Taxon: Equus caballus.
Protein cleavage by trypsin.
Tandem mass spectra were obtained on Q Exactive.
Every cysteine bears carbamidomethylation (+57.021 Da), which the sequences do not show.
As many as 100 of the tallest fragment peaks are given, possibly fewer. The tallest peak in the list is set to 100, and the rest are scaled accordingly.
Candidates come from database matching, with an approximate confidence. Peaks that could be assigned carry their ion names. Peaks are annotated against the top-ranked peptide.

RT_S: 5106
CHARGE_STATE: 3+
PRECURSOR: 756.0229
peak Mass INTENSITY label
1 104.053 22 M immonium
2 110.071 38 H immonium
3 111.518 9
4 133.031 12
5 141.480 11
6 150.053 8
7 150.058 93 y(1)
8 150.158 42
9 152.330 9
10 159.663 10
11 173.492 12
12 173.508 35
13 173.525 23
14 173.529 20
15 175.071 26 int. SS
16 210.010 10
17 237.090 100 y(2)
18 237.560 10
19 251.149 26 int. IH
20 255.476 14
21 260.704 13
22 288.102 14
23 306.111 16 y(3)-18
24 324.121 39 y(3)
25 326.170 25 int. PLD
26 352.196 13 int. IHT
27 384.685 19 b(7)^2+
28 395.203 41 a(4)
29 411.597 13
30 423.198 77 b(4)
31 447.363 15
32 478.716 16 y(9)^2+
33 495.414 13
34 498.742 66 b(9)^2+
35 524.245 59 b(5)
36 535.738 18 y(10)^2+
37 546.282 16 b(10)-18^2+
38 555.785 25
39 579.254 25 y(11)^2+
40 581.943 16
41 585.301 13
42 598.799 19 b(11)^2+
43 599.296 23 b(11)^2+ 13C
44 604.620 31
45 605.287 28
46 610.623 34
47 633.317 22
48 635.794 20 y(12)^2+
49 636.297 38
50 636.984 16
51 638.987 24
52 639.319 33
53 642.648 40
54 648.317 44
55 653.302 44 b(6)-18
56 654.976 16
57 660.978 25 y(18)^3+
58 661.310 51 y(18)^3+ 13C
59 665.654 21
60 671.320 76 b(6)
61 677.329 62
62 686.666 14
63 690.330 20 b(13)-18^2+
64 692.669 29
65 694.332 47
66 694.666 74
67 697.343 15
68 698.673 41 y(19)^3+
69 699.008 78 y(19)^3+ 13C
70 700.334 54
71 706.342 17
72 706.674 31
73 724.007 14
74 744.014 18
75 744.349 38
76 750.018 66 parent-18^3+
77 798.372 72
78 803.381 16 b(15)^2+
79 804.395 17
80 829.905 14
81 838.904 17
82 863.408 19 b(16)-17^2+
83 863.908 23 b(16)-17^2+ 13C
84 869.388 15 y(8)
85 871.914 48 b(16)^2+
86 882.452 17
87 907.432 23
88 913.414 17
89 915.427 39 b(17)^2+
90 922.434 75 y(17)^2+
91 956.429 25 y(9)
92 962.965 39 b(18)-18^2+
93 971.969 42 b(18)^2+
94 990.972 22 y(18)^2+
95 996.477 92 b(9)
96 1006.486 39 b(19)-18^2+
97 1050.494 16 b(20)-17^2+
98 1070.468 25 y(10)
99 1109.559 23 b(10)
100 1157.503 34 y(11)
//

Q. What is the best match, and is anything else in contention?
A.
- GDIHTFPLDLSNSAHHSLSSM (prob. 0.99)